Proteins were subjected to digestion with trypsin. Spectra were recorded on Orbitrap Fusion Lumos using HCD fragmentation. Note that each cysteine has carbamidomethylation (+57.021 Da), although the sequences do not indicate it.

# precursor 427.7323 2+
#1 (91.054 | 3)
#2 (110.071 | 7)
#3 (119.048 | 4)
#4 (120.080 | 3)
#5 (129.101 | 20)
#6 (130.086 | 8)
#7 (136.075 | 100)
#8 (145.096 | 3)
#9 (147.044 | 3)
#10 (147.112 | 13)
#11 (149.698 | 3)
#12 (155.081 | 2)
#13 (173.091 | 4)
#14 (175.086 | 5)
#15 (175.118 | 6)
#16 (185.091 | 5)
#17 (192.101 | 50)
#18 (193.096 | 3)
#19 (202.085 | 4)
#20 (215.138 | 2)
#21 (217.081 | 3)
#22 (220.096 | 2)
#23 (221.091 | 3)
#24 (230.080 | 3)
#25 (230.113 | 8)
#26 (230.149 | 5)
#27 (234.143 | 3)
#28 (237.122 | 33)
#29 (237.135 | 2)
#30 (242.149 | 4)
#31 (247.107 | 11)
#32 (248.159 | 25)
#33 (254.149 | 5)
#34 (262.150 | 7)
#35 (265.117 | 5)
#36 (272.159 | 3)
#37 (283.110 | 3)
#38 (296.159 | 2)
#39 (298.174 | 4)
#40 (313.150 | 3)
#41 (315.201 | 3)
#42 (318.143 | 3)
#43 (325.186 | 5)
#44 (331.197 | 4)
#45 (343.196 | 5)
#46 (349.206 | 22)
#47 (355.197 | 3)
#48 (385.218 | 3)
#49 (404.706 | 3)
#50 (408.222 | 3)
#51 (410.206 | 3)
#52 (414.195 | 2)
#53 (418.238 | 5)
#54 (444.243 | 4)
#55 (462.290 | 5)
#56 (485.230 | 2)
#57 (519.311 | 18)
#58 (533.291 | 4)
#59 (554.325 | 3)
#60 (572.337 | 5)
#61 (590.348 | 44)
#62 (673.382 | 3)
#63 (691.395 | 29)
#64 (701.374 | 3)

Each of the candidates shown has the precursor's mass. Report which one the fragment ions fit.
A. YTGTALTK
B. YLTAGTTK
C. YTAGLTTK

C; YTAGLTTK. How many b and y ions does each candidate match? 5 for A, 4 for B and 8 for C.

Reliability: 0.99
Assigned peaks: imm. Y 136.075, y6 590.348, a2 237.122, y7 691.395, y2 248.159, y3 349.206, y1-18 129.101, y5 519.311, y1 147.112, b2-18 247.107, int(TAG) 230.113, y1-17 130.086, y4 462.290, b2 265.117, int(TAGL) 343.196, y2-18 230.149, y6-18 572.337, int(GLT-18) 254.149, int(AGL) 242.149, y3-18 331.197, int(TA) 173.091, int(TA-28) 145.096, y7-18 673.382, int(GLT) 272.159, b3-18 318.143, int(LT) 215.138, int(TA-18) 155.081